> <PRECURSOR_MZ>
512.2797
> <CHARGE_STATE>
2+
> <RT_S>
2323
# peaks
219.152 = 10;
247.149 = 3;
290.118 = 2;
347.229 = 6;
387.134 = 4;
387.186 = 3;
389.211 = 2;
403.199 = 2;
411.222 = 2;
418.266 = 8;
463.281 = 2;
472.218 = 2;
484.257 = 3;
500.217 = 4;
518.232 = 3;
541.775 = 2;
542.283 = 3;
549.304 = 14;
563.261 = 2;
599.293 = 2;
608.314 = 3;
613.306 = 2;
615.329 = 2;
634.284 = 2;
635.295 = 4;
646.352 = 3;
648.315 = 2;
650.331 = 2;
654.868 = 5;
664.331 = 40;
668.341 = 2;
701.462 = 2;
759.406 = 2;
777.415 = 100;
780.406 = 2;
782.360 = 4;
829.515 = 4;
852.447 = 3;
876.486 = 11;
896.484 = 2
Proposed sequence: FVIDMASLK
How sure: confident, 99%
Competing matches: none
Formula: C47H78N10O13S; Monoisotopic mass: 1022.5471 Da; Intensity explained: 72%; Bonds covered: 6 of 8; Order not shown by the fragments: S7-K9
Annotation:
- 219.152: a2
- 290.118: internal MAS
- 347.229: y3
- 389.211: y7^2
- 403.199: internal MASL
- 418.266: y4
- 549.304: y5
- 664.331: y6
- 759.406: y7-H2O
- 777.415: y7
- 876.486: y8

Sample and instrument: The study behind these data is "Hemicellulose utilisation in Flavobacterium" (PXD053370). Sample species: Flavobacterium sp. F52. Cultures harvested at mid-late growth, lysed by boiling in LDS buffer, single SDS-PAGE gel band excised, reduced/alkylated, trypsin digested; nanoLC-ESI-MS/MS on Orbitrap Fusion, 60 min gradient, 25 cm column; MaxQuant LFQ. Sample details: material: whole cells; medium: minimal A medium with glucose. The protease here was trypsin. The mass spectrometer used for acquisition was Orbitrap Fusion.